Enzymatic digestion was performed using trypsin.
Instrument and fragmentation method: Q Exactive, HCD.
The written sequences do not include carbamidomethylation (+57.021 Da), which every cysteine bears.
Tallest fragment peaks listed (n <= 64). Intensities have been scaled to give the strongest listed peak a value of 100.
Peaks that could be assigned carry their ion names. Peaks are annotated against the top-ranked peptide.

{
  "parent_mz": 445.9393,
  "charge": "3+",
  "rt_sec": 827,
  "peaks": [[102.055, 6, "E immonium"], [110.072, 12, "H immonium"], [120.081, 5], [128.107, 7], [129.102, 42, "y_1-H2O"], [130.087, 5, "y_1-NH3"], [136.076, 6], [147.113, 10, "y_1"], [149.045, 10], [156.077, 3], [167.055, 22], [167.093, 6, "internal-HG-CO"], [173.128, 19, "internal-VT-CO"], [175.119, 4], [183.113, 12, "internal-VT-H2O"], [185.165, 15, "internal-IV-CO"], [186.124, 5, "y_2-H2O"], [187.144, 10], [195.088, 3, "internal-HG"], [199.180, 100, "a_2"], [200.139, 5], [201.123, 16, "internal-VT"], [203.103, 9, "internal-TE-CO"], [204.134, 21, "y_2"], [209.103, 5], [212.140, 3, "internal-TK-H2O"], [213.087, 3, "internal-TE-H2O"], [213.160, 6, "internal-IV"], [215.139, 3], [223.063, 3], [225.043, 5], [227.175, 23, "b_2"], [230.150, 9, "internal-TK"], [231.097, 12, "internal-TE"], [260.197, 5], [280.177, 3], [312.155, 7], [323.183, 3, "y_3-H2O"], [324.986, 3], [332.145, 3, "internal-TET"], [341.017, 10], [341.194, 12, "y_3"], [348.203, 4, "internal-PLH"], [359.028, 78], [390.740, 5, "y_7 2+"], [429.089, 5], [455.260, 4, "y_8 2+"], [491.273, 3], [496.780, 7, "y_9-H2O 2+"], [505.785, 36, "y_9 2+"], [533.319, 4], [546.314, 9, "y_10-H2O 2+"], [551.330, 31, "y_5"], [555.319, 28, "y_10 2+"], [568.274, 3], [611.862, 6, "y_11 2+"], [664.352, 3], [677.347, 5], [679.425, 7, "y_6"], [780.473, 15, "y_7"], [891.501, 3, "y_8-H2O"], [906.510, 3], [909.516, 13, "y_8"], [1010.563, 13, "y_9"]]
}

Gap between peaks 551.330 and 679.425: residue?
The distance between the peaks is 128.095, which fits the residue mass of lysine (K), 128.095.

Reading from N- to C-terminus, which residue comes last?
Lysine, symbol K.

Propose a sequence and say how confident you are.
LIVTETKPLHGK
ID confidence: 99%
Other contenders: none found

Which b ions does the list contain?
b2.

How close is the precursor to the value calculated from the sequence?
Calculated m/z 445.9380 implies an error of +2.9 ppm.

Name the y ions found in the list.
y1, y2, y3, y5, y6, y7, y8, y9, y10 and y11.

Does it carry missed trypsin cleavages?
None present.